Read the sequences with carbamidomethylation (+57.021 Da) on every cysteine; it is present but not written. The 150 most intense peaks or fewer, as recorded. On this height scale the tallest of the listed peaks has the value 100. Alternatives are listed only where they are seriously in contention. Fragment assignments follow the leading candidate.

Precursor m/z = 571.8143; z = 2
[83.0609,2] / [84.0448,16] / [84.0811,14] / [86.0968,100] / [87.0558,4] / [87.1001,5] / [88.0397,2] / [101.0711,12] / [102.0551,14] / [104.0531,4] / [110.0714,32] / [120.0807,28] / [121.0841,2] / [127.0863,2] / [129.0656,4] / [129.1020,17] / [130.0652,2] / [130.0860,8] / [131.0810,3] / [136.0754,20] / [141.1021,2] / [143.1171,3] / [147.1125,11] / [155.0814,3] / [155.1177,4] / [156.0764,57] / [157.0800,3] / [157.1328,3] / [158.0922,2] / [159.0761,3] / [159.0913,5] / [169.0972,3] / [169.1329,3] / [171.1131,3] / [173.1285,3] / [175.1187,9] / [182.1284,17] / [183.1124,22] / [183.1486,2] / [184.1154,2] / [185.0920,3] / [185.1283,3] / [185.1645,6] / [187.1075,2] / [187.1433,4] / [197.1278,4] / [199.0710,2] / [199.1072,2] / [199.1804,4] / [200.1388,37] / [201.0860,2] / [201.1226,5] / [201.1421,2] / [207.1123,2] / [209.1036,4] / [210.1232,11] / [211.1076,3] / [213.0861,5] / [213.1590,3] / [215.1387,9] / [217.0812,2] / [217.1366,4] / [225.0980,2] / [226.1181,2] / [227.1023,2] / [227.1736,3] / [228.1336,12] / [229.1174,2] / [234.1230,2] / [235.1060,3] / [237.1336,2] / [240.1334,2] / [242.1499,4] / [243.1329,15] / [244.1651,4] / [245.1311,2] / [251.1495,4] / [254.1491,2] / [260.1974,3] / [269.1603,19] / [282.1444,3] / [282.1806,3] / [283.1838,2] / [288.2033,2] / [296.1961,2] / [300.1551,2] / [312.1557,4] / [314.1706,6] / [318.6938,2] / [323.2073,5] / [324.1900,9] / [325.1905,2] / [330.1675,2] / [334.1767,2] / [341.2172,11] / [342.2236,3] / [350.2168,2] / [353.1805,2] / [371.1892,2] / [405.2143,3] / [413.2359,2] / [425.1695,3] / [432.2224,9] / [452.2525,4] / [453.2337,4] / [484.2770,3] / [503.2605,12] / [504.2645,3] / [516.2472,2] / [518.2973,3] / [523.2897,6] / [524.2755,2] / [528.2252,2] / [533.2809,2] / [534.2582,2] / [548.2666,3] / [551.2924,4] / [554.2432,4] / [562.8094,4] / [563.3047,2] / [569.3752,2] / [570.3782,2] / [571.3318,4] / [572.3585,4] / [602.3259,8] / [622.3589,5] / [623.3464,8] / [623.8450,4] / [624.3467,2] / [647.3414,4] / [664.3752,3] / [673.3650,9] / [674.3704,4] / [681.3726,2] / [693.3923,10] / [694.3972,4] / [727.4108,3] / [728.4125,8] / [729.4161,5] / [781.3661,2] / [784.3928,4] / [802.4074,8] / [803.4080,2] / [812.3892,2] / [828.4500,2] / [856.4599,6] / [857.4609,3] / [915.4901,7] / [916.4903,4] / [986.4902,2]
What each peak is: y1 at 156.0764, y2 at 269.1603, y3 at 432.2224, y4 at 503.2605, y5 at 602.3259, y6 at 673.3650, y7 at 802.4074, y8 at 915.4901, b2 at 228.1336, b3 at 341.2172, y2-H2O at 251.1495, y7-H2O at 784.3928, b2-H2O at 210.1232, b2-NH3 at 211.1076, b3-H2O at 323.2073, b3-NH3 at 324.1900, b4-H2O at 452.2525, b4-NH3 at 453.2337, b5-H2O at 523.2897, b5-NH3 at 524.2755, b6-H2O at 622.3589, b7-H2O at 693.3923, b8-H2O at 856.4599, a1 at 101.0711, a2 at 200.1388, precursor-H2O++ at 562.8094, int. AV-CO at 143.1171, int. AV at 171.1131, int. VL-CO at 185.1645, int. EA at 201.0860, int. AY-CO at 207.1123, int. VL at 213.1590, int. LE-CO at 215.1387, int. AY at 235.1060, int. AVA at 242.1499, int. LE at 243.1329, int. EAV-H2O at 282.1444, int. EAV at 300.1551, int. LEA at 314.1706, int. VAY at 334.1767, int. EAVA at 371.1892, int. AVAY at 405.2143, int. VLEA at 413.2359, immonium E-H2O at 84.0448, immonium L/I at 86.0968, immonium E at 102.0551, immonium H at 110.0714, immonium Y at 136.0754, immonium L/I M+1 at 87.1001, y1 M+1 at 157.0800, a2 M+1 at 201.1421, b3-NH3 M+1 at 325.1905, b3 M+1 at 342.2236, y4 M+1 at 504.2645, y6 M+1 at 674.3704, b7-H2O M+1 at 694.3972, y7 M+1 at 803.4080, b8-H2O M+1 at 857.4609, y8 M+1 at 916.4903
Top candidate: QVLEAVAYLH
Assignment confidence: almost certain
Modified residues: none | Theoretical neutral mass: 1141.6132 Da | Error: +0.8 ppm | Source protein: CaM kinase-like vesicle-associated protein (Camkv, Q3UHL1) | Residues: 128-137 | Neutral mass: 1141.614 Da | Specificity: one end was not made by the enzyme

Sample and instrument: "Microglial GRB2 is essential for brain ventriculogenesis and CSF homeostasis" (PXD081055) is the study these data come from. Derived from Mus musculus. The study asks how loss of the adaptor protein GRB2 in microglia affects brain development and cerebrospinal fluid homeostasis. Whole brains from control (Grb2 fl/fl) mice and hydrocephalic mice with microglia-specific Grb2 deletion (Cx3cr1-Cre Grb2 fl/fl) were compared by label-free proteomics. Experimental condition: material: whole brain; genotype: microglia-specific Grb2 knockout (Cx3cr1-Cre Grb2 fl/fl); health: hydrocephalus. Enzyme: trypsin. Fragmentation: HCD; instrument: Q Exactive Plus.